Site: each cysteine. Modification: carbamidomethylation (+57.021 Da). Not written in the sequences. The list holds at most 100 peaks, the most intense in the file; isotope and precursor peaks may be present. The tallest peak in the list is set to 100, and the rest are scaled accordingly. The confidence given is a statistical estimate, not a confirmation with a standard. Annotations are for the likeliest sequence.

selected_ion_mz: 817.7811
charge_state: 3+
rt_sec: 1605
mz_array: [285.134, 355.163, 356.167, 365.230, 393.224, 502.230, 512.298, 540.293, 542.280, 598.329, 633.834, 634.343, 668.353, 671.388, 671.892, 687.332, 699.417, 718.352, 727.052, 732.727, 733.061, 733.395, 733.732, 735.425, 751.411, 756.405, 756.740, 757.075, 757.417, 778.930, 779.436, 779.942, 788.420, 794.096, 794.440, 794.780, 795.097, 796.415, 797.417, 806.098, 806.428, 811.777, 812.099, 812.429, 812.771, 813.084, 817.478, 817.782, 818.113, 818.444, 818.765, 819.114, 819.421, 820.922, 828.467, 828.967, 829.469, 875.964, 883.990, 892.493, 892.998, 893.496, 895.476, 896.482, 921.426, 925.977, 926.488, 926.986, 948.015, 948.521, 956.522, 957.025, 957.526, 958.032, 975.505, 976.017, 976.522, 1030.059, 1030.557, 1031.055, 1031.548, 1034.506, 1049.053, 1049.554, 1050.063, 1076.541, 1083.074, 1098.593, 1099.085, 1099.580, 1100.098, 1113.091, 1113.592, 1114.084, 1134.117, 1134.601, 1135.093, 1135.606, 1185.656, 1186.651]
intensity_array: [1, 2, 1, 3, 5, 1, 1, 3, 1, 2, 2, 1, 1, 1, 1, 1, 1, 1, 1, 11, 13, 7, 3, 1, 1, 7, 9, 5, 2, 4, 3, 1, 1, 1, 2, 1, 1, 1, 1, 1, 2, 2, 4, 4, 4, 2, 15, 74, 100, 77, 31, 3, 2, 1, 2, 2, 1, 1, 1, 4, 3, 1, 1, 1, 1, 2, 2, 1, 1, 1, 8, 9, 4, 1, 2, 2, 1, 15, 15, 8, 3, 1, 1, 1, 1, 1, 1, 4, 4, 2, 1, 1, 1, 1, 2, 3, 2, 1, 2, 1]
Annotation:
* 699.417 = y7
* 1185.656 = y11
* 671.388 = y12^2 +R
* 735.425 = y13^2 +Q
* 778.930 = y14^2 +S
* 828.467 = y15^2 +V
* 892.493 = y16^2 +Q
* 956.522 = y17^2 +Q
* 1030.059 = y18^2 +F
* 1098.593 = y19^2 +H
* 732.727 = y19^3
* 1134.117 = y20^2 +A
* 756.405 = y20^3
* 794.096 = y21^3 +L
* 393.224 = b4
* 540.293 = b5 +F
* 668.353 = b6 +Q
* 796.415 = b7 +Q
* 895.476 = b8 +V
* 633.834 = b11^2 +SQR
* 883.990 = y16-17^2
* 948.015 = y17-17^2
* 975.505 = b18-18^2
* 365.230 = a4
* 512.298 = a5
* 811.777 = parent-18^3
* 812.099 = parent-17^3
* 817.782 = parent^3
* 285.134 = internal HF
* 671.892 = y12^2+i
* 733.061 = y19^3+i
* 733.395 = y19^3+2i
* 733.732 = y19^3+3i
* 756.740 = y20^3+i
* 757.075 = y20^3+2i
* 779.436 = y14^2+i
* 779.942 = y14^2+2i
* 797.417 = b7+i
* 812.429 = parent-17^3+i
* 818.113 = parent^3+i
* 818.444 = parent^3+2i
* 828.967 = y15^2+i
* 829.469 = y15^2+2i
* 892.998 = y16^2+i
* 893.496 = y16^2+2i
* 896.482 = b8+i
* 948.521 = y17-17^2+i
* 957.025 = y17^2+i
* 957.526 = y17^2+2i
* 958.032 = y17^2+3i
* 1030.557 = y18^2+i
* 1031.055 = y18^2+2i
* 1031.548 = y18^2+3i
* 1099.085 = y19^2+i
* 1099.580 = y19^2+2i
* 1186.651 = y11+i
Top hit: ALAHFQQVSQRPFELGTGPVLR
Certainty: high, 99%
Alternative assignments: none close
Molecular formula: C111H175N33O30
Monoisotopic mass: 2450.3183 Da
Matched intensity: 81%
Bond coverage: 12 of 21
Protein: Non-ribosomal peptide synthase (MXAN_4598, Q1D3K7)
Taxon: Myxococcus xanthus
Precursor neutral mass: 2450.321 Da
Residues the ladder does not order: P12-L15, G16-R22

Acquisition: Sample organism: Myxococcus xanthus DK 1622. Conditions of this sample: strain: DK1622 background; material: cells. Digest: trypsin. Mass spectrometer: Orbitrap Exploris 480. Fragmentation method: HCD.